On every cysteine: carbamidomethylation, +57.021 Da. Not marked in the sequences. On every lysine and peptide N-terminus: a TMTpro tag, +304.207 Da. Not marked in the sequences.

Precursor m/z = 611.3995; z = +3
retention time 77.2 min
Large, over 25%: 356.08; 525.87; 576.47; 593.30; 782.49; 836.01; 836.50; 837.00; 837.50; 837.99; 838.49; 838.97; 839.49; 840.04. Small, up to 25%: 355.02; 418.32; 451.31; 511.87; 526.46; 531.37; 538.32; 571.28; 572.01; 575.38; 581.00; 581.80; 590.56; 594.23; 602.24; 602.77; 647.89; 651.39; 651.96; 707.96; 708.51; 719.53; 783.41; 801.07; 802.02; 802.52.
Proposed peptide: LLSKPFSK
Match confidence: near certain, 99%
Other possibilities: nothing close
Modifications: only the fixed ones | Elemental formula: C68[13C]21H149N13[15N]6O20 | Precursor mass error: +0.8 ppm | Bonds covered: 5 of 7 | Source protein: Pyrrolo-quinoline quinone repeat domain-containing protein (KY5_3345c, A0A291QA52) | Residues: 613-620 | Neutral mass: 1831.177 Da
Fragment matches:
418.32 b1
451.31 y1
525.87 b4^2
531.37 b2
538.32 y2
590.56 a3
647.89 b6^2
651.39 y6^2
707.96 y7^2
782.49 y4
783.41 y4+i

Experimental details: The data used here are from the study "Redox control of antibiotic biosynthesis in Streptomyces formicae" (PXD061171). The sample was taken from Streptomyces formicae. Experimental condition: material: whole-cell biomass; medium: SFM agar; time: 5 days growth. For digestion, trypsin was used. The measurements used Orbitrap Eclipse as the mass spectrometer and CID for fragmentation. MS2 resolution: low (0.5 m/z tolerance).